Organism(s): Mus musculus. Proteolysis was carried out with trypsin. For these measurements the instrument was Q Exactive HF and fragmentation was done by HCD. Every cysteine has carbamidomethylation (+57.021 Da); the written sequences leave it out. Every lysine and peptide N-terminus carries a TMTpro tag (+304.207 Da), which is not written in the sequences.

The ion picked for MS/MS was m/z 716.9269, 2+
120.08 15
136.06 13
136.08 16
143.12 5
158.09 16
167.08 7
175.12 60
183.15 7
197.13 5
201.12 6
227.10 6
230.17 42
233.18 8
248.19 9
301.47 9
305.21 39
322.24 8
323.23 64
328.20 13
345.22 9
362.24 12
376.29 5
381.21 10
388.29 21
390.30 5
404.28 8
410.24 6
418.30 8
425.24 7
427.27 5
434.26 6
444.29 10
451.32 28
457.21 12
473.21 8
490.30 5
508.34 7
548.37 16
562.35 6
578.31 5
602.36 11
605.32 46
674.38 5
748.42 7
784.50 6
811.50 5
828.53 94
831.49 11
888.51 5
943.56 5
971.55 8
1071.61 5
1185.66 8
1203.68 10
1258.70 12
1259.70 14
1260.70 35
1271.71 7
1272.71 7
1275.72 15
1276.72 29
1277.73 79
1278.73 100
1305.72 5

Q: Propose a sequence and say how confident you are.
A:
1. GQDLLGTVGIR	99%

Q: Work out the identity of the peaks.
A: y1-NH3 158.09 | y1 175.12 | tag ion 305.21 | y3-NH3 328.20 | y3 345.22 | b1 362.24 | y4-NH3 427.27 | y4 444.29 | b2 490.30 | y6 602.36 | b3 605.32 | y8-NH3 811.50 | y8 828.53 | b5 831.49 | b6 888.51 | y9 943.56 | b7-H2O 971.55 | y10 1071.61

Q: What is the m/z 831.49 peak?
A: The annotation at m/z 831.49 is b5, which stands for the first 5 residues (GQDLL), charge 1+.

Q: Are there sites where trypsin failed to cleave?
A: None were missed.